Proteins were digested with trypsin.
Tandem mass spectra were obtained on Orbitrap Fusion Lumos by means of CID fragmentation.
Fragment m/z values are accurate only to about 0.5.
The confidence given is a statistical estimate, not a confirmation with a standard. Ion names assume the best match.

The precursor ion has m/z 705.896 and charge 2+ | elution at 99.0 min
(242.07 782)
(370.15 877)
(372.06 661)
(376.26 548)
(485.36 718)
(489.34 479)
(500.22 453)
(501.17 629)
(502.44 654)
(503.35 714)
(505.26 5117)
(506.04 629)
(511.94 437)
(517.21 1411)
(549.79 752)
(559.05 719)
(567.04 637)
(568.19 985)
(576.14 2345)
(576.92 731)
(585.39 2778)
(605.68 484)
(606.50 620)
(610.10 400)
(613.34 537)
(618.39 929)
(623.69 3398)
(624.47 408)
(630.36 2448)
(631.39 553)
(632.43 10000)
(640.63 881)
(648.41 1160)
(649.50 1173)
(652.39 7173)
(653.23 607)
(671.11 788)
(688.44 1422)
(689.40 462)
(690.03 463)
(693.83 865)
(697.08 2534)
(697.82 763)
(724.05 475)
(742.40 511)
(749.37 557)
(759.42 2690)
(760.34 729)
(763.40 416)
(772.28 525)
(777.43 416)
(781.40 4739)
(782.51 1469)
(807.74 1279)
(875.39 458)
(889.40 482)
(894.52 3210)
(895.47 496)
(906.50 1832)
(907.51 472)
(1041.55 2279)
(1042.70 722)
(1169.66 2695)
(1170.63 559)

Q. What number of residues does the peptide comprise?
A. It has 9 residues.

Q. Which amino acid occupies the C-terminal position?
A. E, that is, glutamate.

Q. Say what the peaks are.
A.
- 505.26: y2
- 652.39: y3
- 781.40: y4
- 894.52: y5
- 1041.55: y6
- 1169.66: y7
- 585.39: y7++
- 649.50: y8++
- 242.07: b2
- 370.15: b3
- 517.21: b4
- 630.36: b5
- 759.42: b6
- 906.50: b7
- 632.43: b8++
- 763.40: y4-H2O
- 500.22: b4-NH3
- 613.34: b5-NH3
- 742.40: b6-NH3
- 889.40: b7-NH3
- 697.08: precursor-H2O++
- 631.39: b5 13C
- 653.23: y3 13C
- 760.34: b6 13C
- 782.51: y4 13C
- 895.47: y5 13C
- 907.51: b7 13C
- 1042.70: y6 13C
- 1170.63: y7 13C

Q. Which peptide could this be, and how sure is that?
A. LQQFLEFK(+229.16)E (0.99)

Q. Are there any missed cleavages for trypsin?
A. The count is 1, after K8.